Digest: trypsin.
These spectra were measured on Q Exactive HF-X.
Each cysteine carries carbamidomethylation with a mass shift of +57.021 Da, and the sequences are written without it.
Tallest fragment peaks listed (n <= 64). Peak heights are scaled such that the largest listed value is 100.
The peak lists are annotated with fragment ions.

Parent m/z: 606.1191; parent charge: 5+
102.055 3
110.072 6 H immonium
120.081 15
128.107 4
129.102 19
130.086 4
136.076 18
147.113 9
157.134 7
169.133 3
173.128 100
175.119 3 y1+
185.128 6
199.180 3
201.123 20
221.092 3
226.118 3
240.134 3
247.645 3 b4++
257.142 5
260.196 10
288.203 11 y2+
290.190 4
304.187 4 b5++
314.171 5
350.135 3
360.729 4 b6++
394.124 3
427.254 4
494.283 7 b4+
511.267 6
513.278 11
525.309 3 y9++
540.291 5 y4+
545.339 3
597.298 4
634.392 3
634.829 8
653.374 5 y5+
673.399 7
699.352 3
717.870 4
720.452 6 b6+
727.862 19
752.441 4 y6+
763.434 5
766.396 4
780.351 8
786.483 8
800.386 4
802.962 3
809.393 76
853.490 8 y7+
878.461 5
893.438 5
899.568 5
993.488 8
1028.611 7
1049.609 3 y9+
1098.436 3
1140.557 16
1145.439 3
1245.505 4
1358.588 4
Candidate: TRHVIIIM(ox)TDGLHNMGGDPVTVIHDIR
Certainty: tentative
Next best: TRHVIIIMTDGLHNM(ox)GGDPVTVIHDIR - speculative
Positional isomers that this scan does not fully resolve.
Likely interfering peptide: SIYGEKFDDENFILK, charge 3, m/z 606.64; its peaks: 147.113 = y1+ | 201.123 = b2+ | 260.196 = y2+ | 634.392 = y5+ | 763.434 = y6+ | 878.461 = y7+ | 993.488 = y8+ | 1140.557 = y9+